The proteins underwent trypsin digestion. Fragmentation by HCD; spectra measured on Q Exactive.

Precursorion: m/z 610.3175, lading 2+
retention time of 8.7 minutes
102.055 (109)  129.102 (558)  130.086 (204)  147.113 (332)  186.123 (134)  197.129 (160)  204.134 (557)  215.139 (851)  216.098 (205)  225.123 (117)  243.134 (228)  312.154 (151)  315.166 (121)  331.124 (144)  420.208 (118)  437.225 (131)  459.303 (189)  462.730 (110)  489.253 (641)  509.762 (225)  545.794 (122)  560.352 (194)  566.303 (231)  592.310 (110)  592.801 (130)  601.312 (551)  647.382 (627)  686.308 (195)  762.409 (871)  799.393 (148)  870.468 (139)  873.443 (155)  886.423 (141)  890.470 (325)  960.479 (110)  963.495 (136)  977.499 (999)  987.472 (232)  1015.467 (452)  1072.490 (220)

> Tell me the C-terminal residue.
K (lysine).

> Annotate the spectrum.
y1 (147.11); y4 (459.30); y5 (560.35); y6 (647.38); y7 (762.41); y8 (890.47); y9 (977.50); y9^2+ (489.25); y10^2+ (545.79); b2 (243.13); y1-H2O (129.10); y1-NH3 (130.09); y8-NH3 (873.44); y8-NH3^2+ (437.23); y9-NH3 (960.48); b2-H2O (225.12); b3-H2O (312.15); a1 (102.06); a2 (215.14); prec-H2O^2+ (601.31); int(SQ) (216.10); int(SQD) (331.12)

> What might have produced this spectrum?
1. ELSQDSTGRVK | 0.99
Likely also present: AEERAELSEGK (2+), giving y2 (204.13); y4 (420.21); b6 (686.31); b7 (799.39); b8 (886.42); b9 (1015.47); b10 (1072.49)